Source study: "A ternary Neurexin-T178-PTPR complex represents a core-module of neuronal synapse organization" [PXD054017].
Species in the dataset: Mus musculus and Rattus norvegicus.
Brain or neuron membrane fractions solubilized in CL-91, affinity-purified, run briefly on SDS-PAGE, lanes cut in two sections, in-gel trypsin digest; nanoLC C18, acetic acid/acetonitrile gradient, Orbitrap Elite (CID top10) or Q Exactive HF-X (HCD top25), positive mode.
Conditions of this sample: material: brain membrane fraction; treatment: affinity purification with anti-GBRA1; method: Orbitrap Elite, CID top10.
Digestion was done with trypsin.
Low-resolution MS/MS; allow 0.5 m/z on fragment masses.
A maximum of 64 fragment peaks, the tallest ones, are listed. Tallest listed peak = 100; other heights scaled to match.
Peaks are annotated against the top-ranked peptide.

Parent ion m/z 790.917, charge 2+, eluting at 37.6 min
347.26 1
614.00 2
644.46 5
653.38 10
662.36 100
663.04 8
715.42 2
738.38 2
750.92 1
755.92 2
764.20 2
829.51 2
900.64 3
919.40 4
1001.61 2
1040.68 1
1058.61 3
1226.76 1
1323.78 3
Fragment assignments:
mz,ion
347.26,y3
644.46,y6
715.42,y7
829.51,y8
900.64,y9
1001.61,y10
1058.61,y11
1323.78,y14
662.36,y14^2+
1040.68,y11-H2O
919.40,b10-H2O
653.38,a7
Best candidate: EQPPAGTANAPTVSIK
Probability: 0.99
Molecular formula: C68H113N19O24
Monoisotopic mass: 1579.8206 Da
Explained intensity: 88%
Bond coverage: 8 of 15
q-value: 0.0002
Taxon: Mus musculus
Residues whose order the peaks leave open: E1-Q2, P3-A5, P11-V13, S14-K16